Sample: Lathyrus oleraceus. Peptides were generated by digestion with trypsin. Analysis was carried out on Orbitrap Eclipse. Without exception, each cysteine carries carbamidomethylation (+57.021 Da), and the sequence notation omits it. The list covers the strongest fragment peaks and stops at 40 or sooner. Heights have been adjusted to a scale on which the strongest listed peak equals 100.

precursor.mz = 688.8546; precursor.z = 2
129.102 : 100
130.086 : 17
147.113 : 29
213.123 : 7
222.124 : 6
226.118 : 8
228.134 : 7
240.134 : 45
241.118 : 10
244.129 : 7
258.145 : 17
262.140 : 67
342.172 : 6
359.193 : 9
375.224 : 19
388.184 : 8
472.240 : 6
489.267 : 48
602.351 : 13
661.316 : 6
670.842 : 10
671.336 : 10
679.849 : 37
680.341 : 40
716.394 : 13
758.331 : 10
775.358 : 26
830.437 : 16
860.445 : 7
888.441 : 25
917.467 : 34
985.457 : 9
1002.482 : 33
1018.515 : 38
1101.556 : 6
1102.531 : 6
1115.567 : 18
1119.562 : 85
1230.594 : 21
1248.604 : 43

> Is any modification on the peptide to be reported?
Nope.

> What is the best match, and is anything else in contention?
KETTSNNINIDK
Match probability: 0.99
Could also be: none

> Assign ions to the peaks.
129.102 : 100 y1-H2O
130.086 : 17 y1-NH3
147.113 : 29 y1
213.123 : 7 ?
222.124 : 6 ?
226.118 : 8 ?
228.134 : 7 internal NI
240.134 : 45 b2-H2O
241.118 : 10 b2-NH3
244.129 : 7 y2-H2O
258.145 : 17 b2
262.140 : 67 y2
342.172 : 6 ?
359.193 : 9 b3
375.224 : 19 y3
388.184 : 8 b7^2
472.240 : 6 y4-NH3
489.267 : 48 y4
602.351 : 13 y5
661.316 : 6 b6
670.842 : 10 ?
671.336 : 10 ?
679.849 : 37 parent-H2O^2
680.341 : 40 parent-NH3^2
716.394 : 13 y6
758.331 : 10 b7-NH3
775.358 : 26 b7
830.437 : 16 y7
860.445 : 7 a8
888.441 : 25 b8
917.467 : 34 y8
985.457 : 9 b9-NH3
1002.482 : 33 b9
1018.515 : 38 y9
1101.556 : 6 y10-H2O
1102.531 : 6 y10-NH3
1115.567 : 18 b10
1119.562 : 85 y10
1230.594 : 21 b11
1248.604 : 43 y11

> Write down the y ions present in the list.
y1, y2, y3, y4, y5, y6, y7, y8, y9, y10 and y11.

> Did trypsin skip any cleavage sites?
n = 1; after K1.

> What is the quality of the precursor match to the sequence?
The m/z should be 688.8544 in theory, so the error is +0.2 ppm.